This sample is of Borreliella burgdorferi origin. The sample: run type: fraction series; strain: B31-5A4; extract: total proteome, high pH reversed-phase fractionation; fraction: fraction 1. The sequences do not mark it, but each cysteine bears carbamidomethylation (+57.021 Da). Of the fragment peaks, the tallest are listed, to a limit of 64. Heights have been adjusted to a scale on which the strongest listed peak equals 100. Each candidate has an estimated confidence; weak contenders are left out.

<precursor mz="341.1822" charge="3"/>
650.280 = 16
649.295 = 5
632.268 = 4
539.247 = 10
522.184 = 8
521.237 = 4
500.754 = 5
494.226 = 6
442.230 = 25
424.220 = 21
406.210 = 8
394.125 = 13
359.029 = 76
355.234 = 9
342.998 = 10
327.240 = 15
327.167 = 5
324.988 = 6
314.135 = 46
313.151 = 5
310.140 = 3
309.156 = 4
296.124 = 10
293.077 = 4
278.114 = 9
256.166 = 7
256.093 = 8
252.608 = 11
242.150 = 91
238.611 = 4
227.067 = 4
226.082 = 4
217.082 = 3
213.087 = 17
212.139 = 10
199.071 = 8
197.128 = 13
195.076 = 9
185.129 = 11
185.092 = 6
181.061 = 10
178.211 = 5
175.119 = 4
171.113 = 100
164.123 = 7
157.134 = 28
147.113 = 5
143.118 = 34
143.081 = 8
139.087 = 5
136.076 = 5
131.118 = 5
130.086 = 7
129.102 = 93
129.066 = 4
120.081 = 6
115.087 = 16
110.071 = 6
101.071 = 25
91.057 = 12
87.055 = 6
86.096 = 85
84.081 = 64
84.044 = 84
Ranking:
  [Acetyl]-KALN[Deamidated]YN[Deamidated]VR, 90%
Elemental formula: C45H72N12O15
Theoretical neutral mass: 1020.5240 Da
Precursor mass error: +0.7 ppm
Share of listed intensity explained: 38%
Assignments: 84.081: Imm-K-NH3 | 86.096: Imm-L/I | 136.076: Imm-Y | 143.118: a1 | 171.113: b1 | 175.119: y1 | 242.150: b2 | 327.240: a3 | 355.234: b3 | 394.125: internal-N[Deamidated]YN[Deamidated] | 650.280: y5-NH3